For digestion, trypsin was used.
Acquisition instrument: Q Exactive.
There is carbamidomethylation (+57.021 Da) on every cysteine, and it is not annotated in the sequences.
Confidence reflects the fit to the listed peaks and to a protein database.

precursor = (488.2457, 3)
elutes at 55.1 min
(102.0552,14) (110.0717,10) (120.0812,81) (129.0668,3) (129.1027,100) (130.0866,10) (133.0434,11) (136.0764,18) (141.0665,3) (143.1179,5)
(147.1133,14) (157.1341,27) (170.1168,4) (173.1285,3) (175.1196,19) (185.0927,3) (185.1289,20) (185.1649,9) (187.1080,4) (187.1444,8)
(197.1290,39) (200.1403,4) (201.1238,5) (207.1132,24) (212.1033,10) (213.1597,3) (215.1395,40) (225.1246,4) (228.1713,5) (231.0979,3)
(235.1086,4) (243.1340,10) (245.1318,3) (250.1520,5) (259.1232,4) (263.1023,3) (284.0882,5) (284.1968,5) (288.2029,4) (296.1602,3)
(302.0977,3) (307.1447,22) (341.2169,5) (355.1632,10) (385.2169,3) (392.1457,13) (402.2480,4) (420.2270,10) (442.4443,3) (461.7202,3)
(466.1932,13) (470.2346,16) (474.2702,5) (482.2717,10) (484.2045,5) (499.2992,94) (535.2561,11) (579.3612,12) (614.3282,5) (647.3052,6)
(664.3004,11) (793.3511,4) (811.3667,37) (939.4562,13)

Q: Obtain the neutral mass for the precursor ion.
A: Using (m/z − 1.00728) × 3, the mass is 1461.715 Da.

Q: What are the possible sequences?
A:
* EGDVTISFDPNIR	0.99

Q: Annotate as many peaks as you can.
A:
102.06	a_1
120.08	immonium F
175.12	y_1
250.15	y_4^2
284.09	b_3-18
288.20	y_2
302.10	b_3
385.22	y_3-17
402.25	y_3
482.27	y_4-17
484.20	b_5-18
499.30	y_4
614.33	y_5
Probably co-isolated: ELALVKFEDLCK, charge 3, m/z 488.93; its peaks: y_1 147.11, b_2 243.13, y_2 307.14, y_3 420.23, y_4 535.26, y_5 664.30, y_6 811.37, y_7 939.46